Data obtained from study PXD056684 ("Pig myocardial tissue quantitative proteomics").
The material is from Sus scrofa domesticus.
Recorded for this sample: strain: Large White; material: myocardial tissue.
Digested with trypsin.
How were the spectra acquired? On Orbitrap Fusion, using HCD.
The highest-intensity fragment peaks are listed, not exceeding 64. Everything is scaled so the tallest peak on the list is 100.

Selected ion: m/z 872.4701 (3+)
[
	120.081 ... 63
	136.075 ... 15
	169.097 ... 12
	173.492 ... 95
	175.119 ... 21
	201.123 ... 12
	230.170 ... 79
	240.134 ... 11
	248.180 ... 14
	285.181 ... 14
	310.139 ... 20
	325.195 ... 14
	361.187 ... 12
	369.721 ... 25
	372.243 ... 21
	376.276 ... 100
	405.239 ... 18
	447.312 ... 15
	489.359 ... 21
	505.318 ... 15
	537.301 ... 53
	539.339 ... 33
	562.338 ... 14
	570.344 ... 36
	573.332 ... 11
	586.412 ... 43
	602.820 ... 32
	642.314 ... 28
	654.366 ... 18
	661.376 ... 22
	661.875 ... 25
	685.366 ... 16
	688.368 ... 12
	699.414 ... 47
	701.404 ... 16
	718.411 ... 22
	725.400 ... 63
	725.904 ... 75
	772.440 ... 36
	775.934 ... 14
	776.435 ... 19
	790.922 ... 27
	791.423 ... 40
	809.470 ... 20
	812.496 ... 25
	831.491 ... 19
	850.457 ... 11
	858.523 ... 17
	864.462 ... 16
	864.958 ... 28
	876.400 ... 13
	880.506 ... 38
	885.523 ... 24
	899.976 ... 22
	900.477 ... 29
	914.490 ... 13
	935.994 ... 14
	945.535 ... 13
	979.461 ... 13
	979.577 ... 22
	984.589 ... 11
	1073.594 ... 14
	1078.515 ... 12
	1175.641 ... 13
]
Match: (+229.16)-VDASVALVC(+57.02)DLQNTVIN(+0.98)DLIGR, about even, 55% or (+229.16)-VDASVALVC(+57.02)DLQN(+0.98)TVINDLIGR, less likely, 5%
Neutral mass: 2614.388 Da
Matched peaks for the first candidate:
m/z 175.12: y1
m/z 230.17: whole tag
m/z 573.33: y5
m/z 688.37: y6
m/z 701.40: b5
m/z 772.44: b6
m/z 885.52: b7
m/z 984.59: b8